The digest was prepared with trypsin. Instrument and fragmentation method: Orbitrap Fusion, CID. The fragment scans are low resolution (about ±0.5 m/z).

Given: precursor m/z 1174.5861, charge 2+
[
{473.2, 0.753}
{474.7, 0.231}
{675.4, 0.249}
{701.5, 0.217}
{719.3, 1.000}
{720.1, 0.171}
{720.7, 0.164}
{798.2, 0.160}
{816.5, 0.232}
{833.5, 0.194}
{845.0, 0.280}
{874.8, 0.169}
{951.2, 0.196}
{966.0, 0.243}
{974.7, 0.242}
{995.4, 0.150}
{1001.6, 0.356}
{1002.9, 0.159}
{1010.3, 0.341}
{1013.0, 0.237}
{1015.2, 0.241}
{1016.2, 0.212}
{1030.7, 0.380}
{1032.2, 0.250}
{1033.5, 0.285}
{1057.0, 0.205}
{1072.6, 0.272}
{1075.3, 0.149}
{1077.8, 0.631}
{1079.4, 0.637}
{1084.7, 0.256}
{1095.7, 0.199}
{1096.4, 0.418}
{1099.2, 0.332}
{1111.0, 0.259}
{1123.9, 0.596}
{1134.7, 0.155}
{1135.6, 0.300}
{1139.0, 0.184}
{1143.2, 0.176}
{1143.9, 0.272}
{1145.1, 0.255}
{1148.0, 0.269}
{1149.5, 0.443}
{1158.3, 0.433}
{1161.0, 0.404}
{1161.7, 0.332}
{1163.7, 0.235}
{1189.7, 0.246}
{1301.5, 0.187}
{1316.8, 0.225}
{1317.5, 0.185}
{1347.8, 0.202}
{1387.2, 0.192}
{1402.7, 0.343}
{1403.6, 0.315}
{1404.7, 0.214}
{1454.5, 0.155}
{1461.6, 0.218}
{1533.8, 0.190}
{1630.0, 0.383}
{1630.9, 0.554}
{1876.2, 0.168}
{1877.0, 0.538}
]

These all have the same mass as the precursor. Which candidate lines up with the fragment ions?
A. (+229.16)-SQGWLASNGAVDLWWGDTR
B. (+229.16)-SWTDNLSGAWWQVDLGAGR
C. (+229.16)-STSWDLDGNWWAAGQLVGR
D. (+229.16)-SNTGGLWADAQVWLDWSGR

Best fit: B

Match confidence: confident
Assignments: 473.2 (y5), 1001.6 (y9), 1402.7 (y13), 1630.0 (y15), 719.3 (b4), 833.5 (b5), 1033.5 (b7), 1347.8 (b10), 1533.8 (b11), 701.5 (b4-H2O), 816.5 (b5-NH3), 1072.6 (b8-H2O), 1403.6 (y13 isotope)